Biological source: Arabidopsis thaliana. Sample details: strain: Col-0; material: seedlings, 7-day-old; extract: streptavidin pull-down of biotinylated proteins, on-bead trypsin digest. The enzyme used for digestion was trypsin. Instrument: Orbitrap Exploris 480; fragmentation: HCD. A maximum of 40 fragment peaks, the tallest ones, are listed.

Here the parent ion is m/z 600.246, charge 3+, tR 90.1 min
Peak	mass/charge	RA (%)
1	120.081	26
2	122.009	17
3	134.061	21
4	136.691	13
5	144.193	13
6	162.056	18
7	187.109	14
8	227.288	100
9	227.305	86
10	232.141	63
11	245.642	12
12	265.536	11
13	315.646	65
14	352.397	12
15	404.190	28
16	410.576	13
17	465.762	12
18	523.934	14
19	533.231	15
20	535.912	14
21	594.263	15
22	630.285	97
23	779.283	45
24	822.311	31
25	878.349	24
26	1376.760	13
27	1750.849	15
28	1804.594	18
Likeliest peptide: VSGSC[Methylthio]NIDVVC[Methylthio]PEGDGR (confident, 99%)
Modified residues: methylthio (MMTS) blocking on C5 and methylthio (MMTS) blocking on C11
Formula: C69H115N21O27S4
Monoisotopic mass: 1797.7154 Da
Cleavages seen: 8 of 16
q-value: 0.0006
Source protein: Protease 1 (P15636)
Position in protein: 207-223
Observed mass: 1797.716 Da
Specificity: one end was not made by the enzyme
Residues the ladder does not order: V1-S2, G3-D8, G14-D15, G16-R17
Assigned peaks:
- b2, 187.109
- y2, 232.141
- y6++, 315.646
- y4, 404.190
- y5, 533.231
- y11-H2O++, 594.263
- y6, 630.285
- y7, 779.283
- b8, 822.311
- y8, 878.349